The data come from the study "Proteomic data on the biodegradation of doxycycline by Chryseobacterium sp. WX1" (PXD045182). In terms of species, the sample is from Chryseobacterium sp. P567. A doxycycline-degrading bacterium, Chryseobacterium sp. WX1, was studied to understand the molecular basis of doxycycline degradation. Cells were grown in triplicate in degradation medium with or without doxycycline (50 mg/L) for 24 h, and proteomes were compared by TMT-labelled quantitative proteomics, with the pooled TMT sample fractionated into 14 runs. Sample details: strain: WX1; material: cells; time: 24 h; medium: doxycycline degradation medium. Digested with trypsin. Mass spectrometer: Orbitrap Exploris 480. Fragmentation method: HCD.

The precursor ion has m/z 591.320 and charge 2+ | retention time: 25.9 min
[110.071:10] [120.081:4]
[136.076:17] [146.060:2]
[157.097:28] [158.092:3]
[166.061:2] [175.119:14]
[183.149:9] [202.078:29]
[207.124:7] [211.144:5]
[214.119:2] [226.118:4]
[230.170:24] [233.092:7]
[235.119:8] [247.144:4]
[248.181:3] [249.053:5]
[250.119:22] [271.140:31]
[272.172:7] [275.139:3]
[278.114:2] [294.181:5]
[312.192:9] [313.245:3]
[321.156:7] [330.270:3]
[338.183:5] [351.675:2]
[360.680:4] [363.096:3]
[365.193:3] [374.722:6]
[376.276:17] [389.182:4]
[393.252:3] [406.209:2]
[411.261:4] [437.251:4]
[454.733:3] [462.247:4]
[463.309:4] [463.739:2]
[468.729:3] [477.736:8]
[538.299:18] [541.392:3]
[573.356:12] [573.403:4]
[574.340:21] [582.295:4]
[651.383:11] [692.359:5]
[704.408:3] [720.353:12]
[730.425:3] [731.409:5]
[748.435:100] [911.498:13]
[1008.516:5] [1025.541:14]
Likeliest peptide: GVNYPITVYR (99%)
PTMs: none
Share of listed intensity explained: 58%
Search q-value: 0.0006
Observed mass: 1180.625 Da
Order not fixed by the main ion series: G1-V2
Identified fragments:
[110.071:10] [?] [120.081:4] [?]
[136.076:17] [immonium Y] [146.060:2] [?]
[157.097:28] [b2] [158.092:3] [y1-NH3]
[166.061:2] [?] [175.119:14] [y1]
[183.149:9] [internal PI-CO] [202.078:29] [?]
[207.124:7] [?] [211.144:5] [internal PI]
[214.119:2] [internal VN] [226.118:4] [?]
[230.170:24] [?] [233.092:7] [?]
[235.119:8] [?] [247.144:4] [?]
[248.181:3] [?] [249.053:5] [?]
[250.119:22] [internal NY-CO] [271.140:31] [b3]
[272.172:7] [?] [275.139:3] [?]
[278.114:2] [internal NY] [294.181:5] [internal PIT-H2O]
[312.192:9] [internal PIT] [313.245:3] [?]
[321.156:7] [y2-NH3] [330.270:3] [?]
[338.183:5] [y2] [351.675:2] [?]
[360.680:4] [?] [363.096:3] [?]
[365.193:3] [?] [374.722:6] [y6^2]
[376.276:17] [?] [389.182:4] [?]
[393.252:3] [?] [406.209:2] [?]
[411.261:4] [internal PITV] [437.251:4] [y3]
[454.733:3] [?] [462.247:4] [?]
[463.309:4] [?] [463.739:2] [?]
[468.729:3] [?] [477.736:8] [?]
[538.299:18] [y4] [541.392:3] [?]
[573.356:12] [?] [573.403:4] [?]
[574.340:21] [?] [582.295:4] [?]
[651.383:11] [y5] [692.359:5] [?]
[704.408:3] [?] [720.353:12] [?]
[730.425:3] [y6-H2O] [731.409:5] [y6-NH3]
[748.435:100] [y6] [911.498:13] [y7]
[1008.516:5] [y8-NH3] [1025.541:14] [y8]